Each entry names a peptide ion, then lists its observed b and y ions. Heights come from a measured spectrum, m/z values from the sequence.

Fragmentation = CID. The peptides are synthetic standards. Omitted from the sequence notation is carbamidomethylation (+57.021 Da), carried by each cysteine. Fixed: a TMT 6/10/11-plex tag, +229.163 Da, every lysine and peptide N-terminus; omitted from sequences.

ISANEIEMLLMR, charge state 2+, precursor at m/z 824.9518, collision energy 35
'306.159','2' (y2);
'343.254','30' (b1);
'419.243','5' (y3);
'430.286','18' (b2);
'501.323','12' (b3);
'532.328','6' (y4);
'615.366','19' (b4);
'663.368','57' (y5);
'744.409','66' (b5);
'792.411','19' (y6);
'857.493','22' (b6);
'905.495','38' (y7);
'986.536','77' (b7);
'1034.537','12' (y8);
'1117.576','35' (b8);
'1148.580','27' (y9);
'1219.617','24' (y10);
'1230.660','31' (b9);
'1306.649','100' (y11);
'1343.744','22' (b10);
'1474.785','12' (b11)

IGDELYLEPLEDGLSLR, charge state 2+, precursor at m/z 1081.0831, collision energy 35
'343.254','7' (b1);
'375.235','2' (y3);
'400.276','5' (b2);
'488.319','3' (y4);
'515.303','73' (b3);
'545.341','100' (y5);
'644.345','28' (b4);
'660.367','17' (y6);
'757.429','22' (b5);
'789.410','3' (y7);
'823.935','1' (y14^2+);
'902.494','3' (y8);
'920.493','45' (b6);
'999.547','85' (y9);
'1033.577','39' (b7);
'1128.589','25' (y10);
'1162.619','99' (b8);
'1241.674','22' (y11);
'1259.672','2' (b9);
'1372.756','6' (b10);
'1404.737','24' (y12);
'1501.799','13' (b11);
'1517.821','15' (y13);
'1616.826','59' (b12);
'1646.864','44' (y14);
'1673.847','2' (b13);
'1761.891','2' (y15);
'1786.931','4' (b14);
'1818.912','10' (y16);
'1987.047','2' (b16)

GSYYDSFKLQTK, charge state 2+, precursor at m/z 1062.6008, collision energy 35
'374.224','3' (b2);
'376.276','8' (y1);
'477.323','11' (y2);
'537.287','7' (b3);
'605.382','13' (y3);
'611.900','1' (y6^2+);
'655.416','67' (y7^2+);
'700.350','9' (b4);
'703.871','6' (b8^2+);
'712.929','5' (y8^2+);
'718.466','17' (y4);
'760.414','3' (b9^2+);
'794.461','5' (y9^2+);
'815.377','100' (b5);
'824.443','11' (b10^2+);
'874.967','7' (b11^2+);
'875.993','6' (y10^2+);
'902.409','8' (b6);
'919.509','8' (y11^2+);
'1049.478','3' (b7);
'1075.724','11' (y5);
'1222.792','6' (y6);
'1309.824','95' (y7);
'1406.736','20' (b8);
'1424.851','12' (y8);
'1519.820','18' (b9);
'1587.915','6' (y9);
'1647.878','12' (b10);
'1748.926','7' (b11);
'1750.978','3' (y10);
'1838.010','2' (y11)

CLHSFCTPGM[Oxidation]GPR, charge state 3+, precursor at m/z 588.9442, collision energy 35
'175.119','2' (y1);
'315.655','9' (y6^2+);
'320.676','35' (b3^2+);
'329.193','9' (y3);
'364.192','52' (b4^2+);
'366.179','4' (y7^2+);
'390.201','11' (b1);
'437.726','31' (b5^2+);
'446.194','9' (y8^2+);
'476.229','5' (y4);
'503.285','42' (b2);
'517.741','47' (b6^2+);
'519.728','4' (y9^2+);
'533.250','10' (y5);
'563.244','8' (y10^2+);
'568.265','94' (b7^2+);
'616.791','1' (b8^2+);
'630.303','100' (y6);
'631.774','32' (y11^2+);
'640.344','42' (b3);
'645.302','5' (b9^2+);
'688.316','2' (y12^2+);
'718.820','7' (b10^2+);
'727.376','12' (b4);
'731.350','45' (y7);
'747.331','4' (b11^2+);
'795.857','9' (b12^2+);
'874.444','7' (b5);
'891.381','43' (y8);
'1034.475','2' (b6);
'1038.450','12' (y9);
'1125.482','9' (y10);
'1135.523','3' (b7)

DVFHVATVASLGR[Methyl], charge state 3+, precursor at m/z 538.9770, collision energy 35
'189.135','1' (y1);
'246.156','3' (y2);
'345.197','4' (b1);
'359.240','6' (y3);
'364.700','100' (b4^2+);
'414.234','88' (b5^2+);
'444.266','3' (b2);
'446.272','23' (y4);
'449.753','52' (b6^2+);
'500.277','34' (b7^2+);
'512.799','4' (y10^2+);
'517.309','58' (y5);
'549.811','6' (b8^2+);
'585.329','28' (b9^2+);
'586.333','6' (y11^2+);
'591.334','30' (b3);
'616.378','24' (y6);
'628.845','7' (b10^2+);
'635.867','3' (y12^2+);
'685.388','2' (b11^2+);
'713.898','3' (b12^2+);
'717.425','46' (y7);
'728.393','23' (b4);
'788.462','60' (y8);
'827.461','2' (b5);
'887.531','10' (y9)

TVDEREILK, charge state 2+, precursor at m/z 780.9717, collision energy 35
'331.218','5' (b1);
'376.276','24' (y1);
'430.286','5' (b2);
'444.297','18' (y5^2+);
'480.253','2' (b6^2+);
'489.360','14' (y2);
'508.819','82' (y6^2+);
'536.795','2' (b7^2+);
'545.313','100' (b3);
'566.332','4' (y7^2+);
'593.337','6' (b8^2+);
'602.444','22' (y3);
'615.866','5' (y8^2+);
'674.356','18' (b4);
'731.486','16' (y4);
'830.457','6' (b5);
'887.588','20' (y5);
'959.500','9' (b6);
'1016.630','84' (y6);
'1072.584','7' (b7);
'1131.657','6' (y7);
'1185.668','18' (b8);
'1230.725','4' (y8)